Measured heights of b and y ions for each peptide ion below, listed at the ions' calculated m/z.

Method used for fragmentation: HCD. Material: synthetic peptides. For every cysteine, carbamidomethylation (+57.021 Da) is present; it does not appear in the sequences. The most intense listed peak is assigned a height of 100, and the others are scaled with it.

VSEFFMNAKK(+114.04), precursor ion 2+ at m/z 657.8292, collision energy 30
187.108=26 b(2)
261.156=22 y(1)
316.150=26 b(3)
389.251=33 y(2)
426.723=5 y(6)²⁺
460.288=28 y(3)
463.219=14 b(4)
500.258=8 y(7)²⁺
564.779=3 y(8)²⁺
574.331=55 y(4)
608.295=6 y(9)²⁺
610.287=4 b(5)
705.371=92 y(5)
741.328=2 b(6)
852.440=100 y(6)
999.508=57 y(7)
1128.551=22 y(8)
1215.583=22 y(9)

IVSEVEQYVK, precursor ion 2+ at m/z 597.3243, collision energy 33
147.113=7 y(1)
213.160=25 b(2)
246.181=4 y(2)
300.192=4 b(3)
409.245=11 y(3)
429.234=1 b(4)
537.303=11 y(4)
666.346=15 y(5)
765.414=18 y(6)
894.457=8 y(7)
981.489=100 y(8)
1080.557=16 y(9)

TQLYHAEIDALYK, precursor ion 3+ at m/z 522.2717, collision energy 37
147.113=70 y(1)
230.114=60 b(2)
310.176=100 y(2)
322.164=3 b(5)²⁺
343.198=9 b(3)
422.203=2 b(7)²⁺
423.260=20 y(3)
494.297=35 y(4)
506.261=2 b(4)
530.277=67 y(9)²⁺
536.259=2 b(9)²⁺
609.324=25 y(5)
611.809=9 y(10)²⁺
643.320=3 b(5)
668.351=5 y(11)²⁺
714.357=4 b(6)
722.408=23 y(6)
843.400=9 b(7)
851.451=23 y(7)
922.488=42 y(8)
1059.547=10 y(9)
1071.510=4 b(9)
1142.548=2 b(10)
1222.610=2 y(10)

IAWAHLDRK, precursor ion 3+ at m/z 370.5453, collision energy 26
147.113=1 y(1)
185.128=7 b(2)
303.214=9 y(2)
334.696=40 y(5)²⁺
370.214=33 y(6)²⁺
418.241=9 y(3)
463.254=42 y(7)²⁺
498.772=100 y(8)²⁺
531.325=23 y(4)
579.304=2 b(5)
668.384=25 y(5)
739.421=30 y(6)

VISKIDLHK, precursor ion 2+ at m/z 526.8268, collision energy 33
147.113=16 y(1)
213.160=28 b(2)
284.172=28 y(2)
300.192=3 b(3)
377.235=6 y(6)²⁺
397.256=25 y(3)
420.751=35 y(7)²⁺
428.287=2 b(4)
453.774=2 b(8)²⁺
477.293=22 y(8)²⁺
512.283=18 y(4)
541.371=4 b(5)
625.367=35 y(5)
656.398=10 b(6)
753.462=14 y(6)
769.482=6 b(7)
840.494=100 y(7)
906.541=6 b(8)
953.578=8 y(8)

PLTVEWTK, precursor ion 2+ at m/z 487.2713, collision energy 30
147.113=18 y(1)
211.144=21 b(2)
248.160=14 y(2)
312.192=19 b(3)
411.260=7 b(4)
434.240=23 y(3)
540.303=5 b(5)
563.282=47 y(4)
662.351=100 y(5)
726.382=4 b(6)
827.430=2 b(7)